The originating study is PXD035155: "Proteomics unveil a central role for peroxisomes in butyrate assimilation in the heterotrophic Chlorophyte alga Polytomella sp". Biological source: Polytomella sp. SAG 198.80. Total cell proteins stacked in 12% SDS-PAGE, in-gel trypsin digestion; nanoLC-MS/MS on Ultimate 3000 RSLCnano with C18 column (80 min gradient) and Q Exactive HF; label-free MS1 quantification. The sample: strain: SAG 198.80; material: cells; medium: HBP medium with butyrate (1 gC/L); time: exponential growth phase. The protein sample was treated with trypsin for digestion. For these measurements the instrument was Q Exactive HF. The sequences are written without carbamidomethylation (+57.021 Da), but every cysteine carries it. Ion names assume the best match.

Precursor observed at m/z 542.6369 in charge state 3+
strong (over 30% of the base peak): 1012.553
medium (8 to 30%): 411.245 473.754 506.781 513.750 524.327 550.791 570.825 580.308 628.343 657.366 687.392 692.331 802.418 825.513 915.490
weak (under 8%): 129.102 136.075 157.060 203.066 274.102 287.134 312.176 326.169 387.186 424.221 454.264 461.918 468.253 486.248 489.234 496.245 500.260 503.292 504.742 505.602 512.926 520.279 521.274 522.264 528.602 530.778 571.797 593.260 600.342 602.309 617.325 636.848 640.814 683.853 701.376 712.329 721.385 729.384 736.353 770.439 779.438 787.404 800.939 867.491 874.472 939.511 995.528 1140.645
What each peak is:
- y2+, 312.176
- y3+, 411.245
- y4+, 524.327
- y5+, 687.392
- y6+, 802.418
- y8+, 1012.553
- y8++, 506.781
- y9+, 1140.645
- y9++, 570.825
- b2+, 203.066
- b3+, 274.102
- b4+, 387.186
- b5+, 486.248
- b9+, 939.511
- y8-NH3+, 995.528
- internal PLD, 326.169
- internal KPLD, 454.264
- internal PLDY, 489.234
- Imm-Y, 136.075
Suggested sequence: SDALVKPLDYLVHR
ID confidence: near certain
PTMs: none | Calculated monoisotopic mass: 1624.8937 Da | Precursor mass error: -3.0 ppm | Intensity explained: 51% | Backbone bonds with an ion: 10 of 13 | Source protein: Uncharacterized protein (PPAR00522_LOCUS11348, A0A7S0UYM3) | Protein positions: 96-109 | Measured neutral mass: 1624.889 Da | Order taken from the database: S1-D2, P7-L8, H13-R14